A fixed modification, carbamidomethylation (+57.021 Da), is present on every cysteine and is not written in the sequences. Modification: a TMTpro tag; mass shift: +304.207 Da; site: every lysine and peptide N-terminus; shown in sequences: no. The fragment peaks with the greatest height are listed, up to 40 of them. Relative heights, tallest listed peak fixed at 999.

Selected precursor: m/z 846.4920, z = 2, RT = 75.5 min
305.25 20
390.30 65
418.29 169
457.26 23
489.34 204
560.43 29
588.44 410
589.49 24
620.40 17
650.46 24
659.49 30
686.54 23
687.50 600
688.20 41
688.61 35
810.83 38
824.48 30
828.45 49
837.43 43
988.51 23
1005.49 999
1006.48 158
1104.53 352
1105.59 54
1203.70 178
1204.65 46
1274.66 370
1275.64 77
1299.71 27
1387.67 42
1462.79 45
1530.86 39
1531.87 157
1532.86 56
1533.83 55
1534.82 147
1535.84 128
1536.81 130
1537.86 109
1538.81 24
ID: LAVVPGGSTNVFAR (confidence 90%)
Formula: C70[13C]7H127N19[15N]2O21 | Calculated mass: 1690.9691 Da | Mass error: +0.2 ppm | Bonds covered: 5 of 13 | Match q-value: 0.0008 | Residues whose order the peaks leave open: P5-V11, F12-R14
Labelled peaks:
mz,ion
390.30,a1
418.29,b1
489.34,b2
560.43,a3
588.44,b3
589.49,b3 M+1
659.49,a4
687.50,b4
824.48,b6-NH3
837.43,precursor-H2O(2+)
988.51,y10-NH3
1005.49,y10
1006.48,y10 M+1
1104.53,y11
1105.59,y11 M+1
1203.70,y12
1204.65,y12 M+1
1274.66,y13
1275.64,y13 M+1
1299.71,b11

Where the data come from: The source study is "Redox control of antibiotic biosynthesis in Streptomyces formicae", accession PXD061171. The sample under study is from Streptomyces formicae. Experimental condition: material: whole-cell biomass; medium: SFM agar; time: 5 days growth. Proteins were cut into peptides with trypsin. Setup: Orbitrap Eclipse, CID. Fragment m/z values are accurate only to about 0.5.